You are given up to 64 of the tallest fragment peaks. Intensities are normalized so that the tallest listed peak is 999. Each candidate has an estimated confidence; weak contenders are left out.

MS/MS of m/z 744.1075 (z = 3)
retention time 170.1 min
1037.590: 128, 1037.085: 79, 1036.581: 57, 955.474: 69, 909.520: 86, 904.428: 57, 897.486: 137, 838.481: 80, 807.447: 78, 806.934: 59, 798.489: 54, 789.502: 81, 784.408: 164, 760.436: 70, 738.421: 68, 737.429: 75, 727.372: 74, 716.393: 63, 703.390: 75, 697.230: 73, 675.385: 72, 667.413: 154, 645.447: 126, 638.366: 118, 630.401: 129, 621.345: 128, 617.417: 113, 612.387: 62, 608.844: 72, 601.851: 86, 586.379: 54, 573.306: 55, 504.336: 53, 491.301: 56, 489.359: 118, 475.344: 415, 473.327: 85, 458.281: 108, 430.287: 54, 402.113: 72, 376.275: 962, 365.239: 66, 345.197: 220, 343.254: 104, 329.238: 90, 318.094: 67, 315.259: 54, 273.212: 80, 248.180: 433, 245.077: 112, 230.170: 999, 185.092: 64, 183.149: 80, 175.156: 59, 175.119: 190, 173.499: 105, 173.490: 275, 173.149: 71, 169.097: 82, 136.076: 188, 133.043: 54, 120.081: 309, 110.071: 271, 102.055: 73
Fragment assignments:
- y1, 376.275
- y2, 489.359
- y3, 617.417
- y7++, 667.413
- b1, 345.197
- b2, 458.281
- b3, 621.345
- b4, 784.408
- b5, 897.486
- b9++, 807.447
- a2, 430.287
- imm. F, 120.081
- imm. Y, 136.076
- whole tag, 230.170
Candidate: (+229.16)-DIYYLPFK(+229.16)DQLK(+229.16) - secure
Precursor error: -0.5 ppm
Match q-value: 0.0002
Order taken from the database: P6-D9

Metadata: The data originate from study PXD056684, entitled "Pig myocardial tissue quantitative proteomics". Species: Sus scrofa domesticus. Protein cleavage by trypsin. The mass spectrometer used was Orbitrap Fusion, with HCD as the fragmentation method.